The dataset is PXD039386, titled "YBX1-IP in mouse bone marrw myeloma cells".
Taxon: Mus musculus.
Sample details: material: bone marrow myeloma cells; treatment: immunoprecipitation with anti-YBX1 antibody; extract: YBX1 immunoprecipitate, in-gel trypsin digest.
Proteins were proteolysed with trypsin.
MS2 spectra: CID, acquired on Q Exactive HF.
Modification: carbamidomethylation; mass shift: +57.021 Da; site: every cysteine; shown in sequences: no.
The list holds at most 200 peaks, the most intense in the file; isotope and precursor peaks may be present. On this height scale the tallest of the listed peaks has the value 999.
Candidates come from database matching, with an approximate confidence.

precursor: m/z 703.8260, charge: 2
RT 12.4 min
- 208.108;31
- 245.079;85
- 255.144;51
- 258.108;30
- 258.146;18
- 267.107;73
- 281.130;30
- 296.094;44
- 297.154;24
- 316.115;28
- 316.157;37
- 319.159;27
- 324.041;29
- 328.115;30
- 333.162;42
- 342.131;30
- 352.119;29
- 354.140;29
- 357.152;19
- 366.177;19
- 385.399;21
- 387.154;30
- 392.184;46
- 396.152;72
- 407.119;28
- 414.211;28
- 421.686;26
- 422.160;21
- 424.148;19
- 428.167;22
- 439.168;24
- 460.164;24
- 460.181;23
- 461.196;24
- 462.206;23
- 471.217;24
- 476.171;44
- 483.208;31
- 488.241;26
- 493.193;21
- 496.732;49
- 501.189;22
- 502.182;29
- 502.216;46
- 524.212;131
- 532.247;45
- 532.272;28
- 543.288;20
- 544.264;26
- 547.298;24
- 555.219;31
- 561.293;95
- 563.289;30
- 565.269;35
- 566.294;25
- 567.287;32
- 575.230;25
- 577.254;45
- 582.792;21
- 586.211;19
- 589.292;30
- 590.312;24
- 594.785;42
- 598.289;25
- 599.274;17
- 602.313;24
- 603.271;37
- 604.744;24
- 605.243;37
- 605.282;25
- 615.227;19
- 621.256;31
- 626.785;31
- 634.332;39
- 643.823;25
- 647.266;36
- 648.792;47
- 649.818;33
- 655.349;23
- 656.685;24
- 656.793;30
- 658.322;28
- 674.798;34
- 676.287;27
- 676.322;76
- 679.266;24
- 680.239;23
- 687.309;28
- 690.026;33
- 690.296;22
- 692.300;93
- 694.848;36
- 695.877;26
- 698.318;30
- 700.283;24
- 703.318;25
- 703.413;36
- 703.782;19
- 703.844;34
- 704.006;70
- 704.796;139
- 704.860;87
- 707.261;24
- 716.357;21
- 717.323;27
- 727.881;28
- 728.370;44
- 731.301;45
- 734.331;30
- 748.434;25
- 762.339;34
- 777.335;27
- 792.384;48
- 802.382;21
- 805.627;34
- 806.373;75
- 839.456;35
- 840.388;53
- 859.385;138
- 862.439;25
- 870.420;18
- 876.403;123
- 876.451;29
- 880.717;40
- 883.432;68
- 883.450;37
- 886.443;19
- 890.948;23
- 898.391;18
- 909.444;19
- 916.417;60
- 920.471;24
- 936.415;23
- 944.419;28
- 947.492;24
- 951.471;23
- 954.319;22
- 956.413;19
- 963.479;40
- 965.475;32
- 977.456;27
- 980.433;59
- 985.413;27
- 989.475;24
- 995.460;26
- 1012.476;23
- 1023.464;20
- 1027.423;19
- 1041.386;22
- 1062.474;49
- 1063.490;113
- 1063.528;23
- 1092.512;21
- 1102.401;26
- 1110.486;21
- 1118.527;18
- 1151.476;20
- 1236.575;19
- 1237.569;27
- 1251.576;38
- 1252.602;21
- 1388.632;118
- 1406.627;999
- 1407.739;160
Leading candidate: HEEQPAPAYEVH, likely
Neutral mass: 1405.637 Da
Fragment matches:
- 255.14: y2
- 883.43: y8
- 267.11: b2
- 396.15: b3
- 524.21: b4
- 621.26: b5
- 692.30: b6
- 1023.46: b9
- 1251.58: b11
- 366.18: y3-H2O
- 626.79: y11-NH3++
- 421.69: b8-H2O++
- 995.46: a9
- 1406.63: precursor